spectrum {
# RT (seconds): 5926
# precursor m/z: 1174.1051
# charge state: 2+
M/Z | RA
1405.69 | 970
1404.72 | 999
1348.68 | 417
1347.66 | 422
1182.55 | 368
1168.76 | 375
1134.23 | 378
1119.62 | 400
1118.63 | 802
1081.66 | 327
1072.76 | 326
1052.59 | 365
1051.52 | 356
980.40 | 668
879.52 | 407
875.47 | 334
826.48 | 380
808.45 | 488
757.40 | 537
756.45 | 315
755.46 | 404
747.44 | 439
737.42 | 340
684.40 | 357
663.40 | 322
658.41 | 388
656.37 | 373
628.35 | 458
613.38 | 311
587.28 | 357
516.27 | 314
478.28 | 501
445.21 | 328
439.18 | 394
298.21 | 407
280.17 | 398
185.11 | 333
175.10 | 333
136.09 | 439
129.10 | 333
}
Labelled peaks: 175.10 is y1 | 478.28 is y4 | 613.38 is b6-H2O | 684.40 is b7-H2O | 747.44 is y7 | 755.46 is b8-H2O | 826.48 is b9-H2O | 875.47 is y8 | 1118.63 is y10 | 1119.62 is y10 isotope | 1347.66 is y12 | 1348.68 is y12 isotope | 1404.72 is y13 | 1405.69 is y13 isotope
Candidates, best first: {"SVPSIFAAAVGTQGWQGLVSSER": "90%"}
Elemental formula: C104H163N29O33 | Calculated monoisotopic mass: 2346.1968 Da | Intensity explained: 41% | Bonds covered: 7 of 22 | Source protein: Angiomotin-like protein 2 (Amotl2, Q8K371) | Precursor neutral mass: 2346.196 Da

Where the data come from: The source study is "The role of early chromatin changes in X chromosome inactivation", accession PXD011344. Species sampled: Mus musculus. Sample conditions: strain: TX1072 female embryonic stem cell line or derived clone; material: embryonic stem cell nuclear extract; extract: anti-FLAG immunoprecipitation, on-bead digest. The protein sample was treated with trypsin for digestion. The instrument was Orbitrap Fusion, and the fragmentation method was HCD. Fragments were measured at unit resolution, so match them within 0.5 m/z.